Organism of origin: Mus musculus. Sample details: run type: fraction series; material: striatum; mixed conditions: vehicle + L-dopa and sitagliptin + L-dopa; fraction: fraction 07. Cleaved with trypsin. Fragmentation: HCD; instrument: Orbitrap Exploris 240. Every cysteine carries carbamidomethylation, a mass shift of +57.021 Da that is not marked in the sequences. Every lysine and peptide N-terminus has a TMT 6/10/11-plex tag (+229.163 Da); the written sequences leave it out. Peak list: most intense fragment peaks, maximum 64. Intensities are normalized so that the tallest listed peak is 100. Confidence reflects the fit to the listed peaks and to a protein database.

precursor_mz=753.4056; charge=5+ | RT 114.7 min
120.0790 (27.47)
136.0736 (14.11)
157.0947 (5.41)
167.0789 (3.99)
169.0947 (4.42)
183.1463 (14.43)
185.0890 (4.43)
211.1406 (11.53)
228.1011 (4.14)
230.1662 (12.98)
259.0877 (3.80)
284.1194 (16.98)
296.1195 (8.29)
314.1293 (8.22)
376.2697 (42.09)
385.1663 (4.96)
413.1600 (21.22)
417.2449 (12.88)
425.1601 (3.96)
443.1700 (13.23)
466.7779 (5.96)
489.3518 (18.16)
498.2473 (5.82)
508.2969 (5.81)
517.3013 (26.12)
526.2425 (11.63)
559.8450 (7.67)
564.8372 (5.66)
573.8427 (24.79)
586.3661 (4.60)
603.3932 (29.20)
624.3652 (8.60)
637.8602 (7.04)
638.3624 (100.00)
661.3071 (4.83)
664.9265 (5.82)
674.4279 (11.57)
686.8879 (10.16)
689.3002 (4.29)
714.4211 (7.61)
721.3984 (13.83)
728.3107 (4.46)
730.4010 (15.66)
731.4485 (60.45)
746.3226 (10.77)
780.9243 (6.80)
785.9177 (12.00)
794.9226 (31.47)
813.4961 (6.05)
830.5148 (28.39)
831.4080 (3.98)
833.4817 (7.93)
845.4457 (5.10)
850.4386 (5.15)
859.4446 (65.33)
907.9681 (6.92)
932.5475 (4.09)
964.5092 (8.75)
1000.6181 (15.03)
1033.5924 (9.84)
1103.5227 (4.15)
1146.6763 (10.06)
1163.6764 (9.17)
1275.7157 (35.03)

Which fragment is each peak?
imm F = 120.0790 | imm Y = 136.0736 | int(VG) = 157.0947 | int(PS-18) = 167.0789 | int(PA) = 169.0947 | int(PL-28) = 183.1463 | int(PS) = 185.0890 | int(PL) = 211.1406 | intact tag = 230.1662 | int(EE) = 259.0877 | int(PAD) = 284.1194 | int(EPS-18) = 296.1195 | int(EPS) = 314.1293 | y1 = 376.2697 | int(PADE) = 413.1600 | b3(2+) = 417.2449 | int(EPSE) = 443.1700 | b4(2+) = 466.7779 | y2 = 489.3518 | b5-18(2+) = 508.2969 | b5(2+) = 517.3013 | int(PADEL) = 526.2425 | b6-18(2+) = 564.8372 | b6(2+) = 573.8427 | y3-17 = 586.3661 | y3 = 603.3932 | b7(2+) = 638.3624 | y4 = 674.4279 | b8(2+) = 686.8879 | int(PADELY) = 689.3002 | y5-17 = 714.4211 | b9-18(2+) = 721.3984 | b9(2+) = 730.4010 | y5 = 731.4485 | b10-18(2+) = 785.9177 | b10(2+) = 794.9226 | y6-17 = 813.4961 | y6 = 830.5148 | b3 = 833.4817 | b11-18(2+) = 850.4386 | b11(2+) = 859.4446 | b12(2+) = 907.9681 | b4 = 932.5475 | b13(2+) = 964.5092 | y8 = 1000.6181 | b5 = 1033.5924 | b6 = 1146.6763 | y9 = 1163.6764 | b7 = 1275.7157

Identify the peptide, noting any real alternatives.
KMDVTIEPSEEPLFPADELYGIVGANLK
Confidence in the match: 0.99

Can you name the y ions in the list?
y1, y2, y3, y4, y5, y6, y8 and y9.

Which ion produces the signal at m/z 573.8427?
The signal at m/z 573.8427 is annotated b6(2+): the first 6 residues (KMDVTI), charge 2+.